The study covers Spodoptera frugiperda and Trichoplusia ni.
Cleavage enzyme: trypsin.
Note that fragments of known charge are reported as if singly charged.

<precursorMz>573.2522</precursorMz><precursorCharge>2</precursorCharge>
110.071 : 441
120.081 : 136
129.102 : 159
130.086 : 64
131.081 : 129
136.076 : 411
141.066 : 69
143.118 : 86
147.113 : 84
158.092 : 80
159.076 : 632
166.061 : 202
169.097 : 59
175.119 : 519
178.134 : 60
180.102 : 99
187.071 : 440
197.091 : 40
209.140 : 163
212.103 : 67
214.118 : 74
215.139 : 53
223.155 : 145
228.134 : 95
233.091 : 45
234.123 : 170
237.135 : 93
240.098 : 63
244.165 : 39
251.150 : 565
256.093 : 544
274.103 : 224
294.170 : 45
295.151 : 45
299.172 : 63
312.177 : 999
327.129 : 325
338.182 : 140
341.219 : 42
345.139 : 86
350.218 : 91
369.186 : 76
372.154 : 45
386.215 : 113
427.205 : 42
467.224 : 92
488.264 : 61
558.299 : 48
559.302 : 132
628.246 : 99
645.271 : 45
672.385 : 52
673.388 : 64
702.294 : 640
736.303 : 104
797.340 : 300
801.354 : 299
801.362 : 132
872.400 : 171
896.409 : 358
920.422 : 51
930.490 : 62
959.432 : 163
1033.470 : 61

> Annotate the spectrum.
175.119 [y1], 312.177 [y2], 427.205 [y3], 645.271 [y4], 702.294 [y5], 801.362 [y6], 872.400 [y7], 959.432 [y8], 187.071 [b2], 274.103 [b3], 345.139 [b4], 158.092 [y1-NH3], 294.170 [y2-H2O], 295.151 [y2-NH3], 628.246 [y4-NH3], 256.093 [b3-H2O], 327.129 [b4-H2O], 159.076 [a2], 228.134 [internal AVG], 110.071 [imm H]

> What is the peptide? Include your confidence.
DASAVGW(+31.99)DHR
Posterior probability: 90%
Other possibilities: nothing close